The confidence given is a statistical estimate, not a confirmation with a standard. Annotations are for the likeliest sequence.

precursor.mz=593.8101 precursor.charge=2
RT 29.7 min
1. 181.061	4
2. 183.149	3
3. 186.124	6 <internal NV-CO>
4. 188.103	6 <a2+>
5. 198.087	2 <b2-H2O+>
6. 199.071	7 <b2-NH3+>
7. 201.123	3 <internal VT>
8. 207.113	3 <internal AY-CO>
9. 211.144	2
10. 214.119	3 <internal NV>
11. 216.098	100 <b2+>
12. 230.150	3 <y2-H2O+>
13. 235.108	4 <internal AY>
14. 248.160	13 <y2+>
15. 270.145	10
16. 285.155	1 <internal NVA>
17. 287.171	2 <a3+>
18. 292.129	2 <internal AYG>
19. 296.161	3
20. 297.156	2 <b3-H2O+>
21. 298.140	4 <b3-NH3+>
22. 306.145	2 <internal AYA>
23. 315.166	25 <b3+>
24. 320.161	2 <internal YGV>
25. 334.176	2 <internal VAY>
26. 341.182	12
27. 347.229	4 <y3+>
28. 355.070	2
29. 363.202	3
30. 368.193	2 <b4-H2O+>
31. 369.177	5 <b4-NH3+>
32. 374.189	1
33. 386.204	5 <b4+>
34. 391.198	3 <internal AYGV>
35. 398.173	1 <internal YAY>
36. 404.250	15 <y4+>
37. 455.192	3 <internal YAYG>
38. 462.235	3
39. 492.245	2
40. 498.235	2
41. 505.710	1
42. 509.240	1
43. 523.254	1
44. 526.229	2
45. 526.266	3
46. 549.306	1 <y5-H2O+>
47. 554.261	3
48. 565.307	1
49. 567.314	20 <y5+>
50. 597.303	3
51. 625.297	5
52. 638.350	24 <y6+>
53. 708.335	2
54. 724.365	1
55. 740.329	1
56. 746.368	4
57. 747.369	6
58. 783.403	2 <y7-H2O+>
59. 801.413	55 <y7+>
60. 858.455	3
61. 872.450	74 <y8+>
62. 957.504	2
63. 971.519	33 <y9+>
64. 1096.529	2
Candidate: TNVAYAYGVTK [high]
PTMs: none
Precursor mass error: +2.2 ppm
Backbone bonds with an ion: 8 of 10
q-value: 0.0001
Protein: Amidohydrolase-related domain-containing protein (CTHT_0019320, G0S318)
Taxon: Chaetomium thermophilum

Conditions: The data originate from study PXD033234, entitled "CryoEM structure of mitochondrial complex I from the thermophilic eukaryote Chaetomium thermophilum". Material from Thermochaetoides thermophila was analysed. Sample conditions: material: purified mitochondrial complex I. Enzyme used for proteolysis: trypsin. Instrument and fragmentation method: Orbitrap Fusion Lumos, HCD.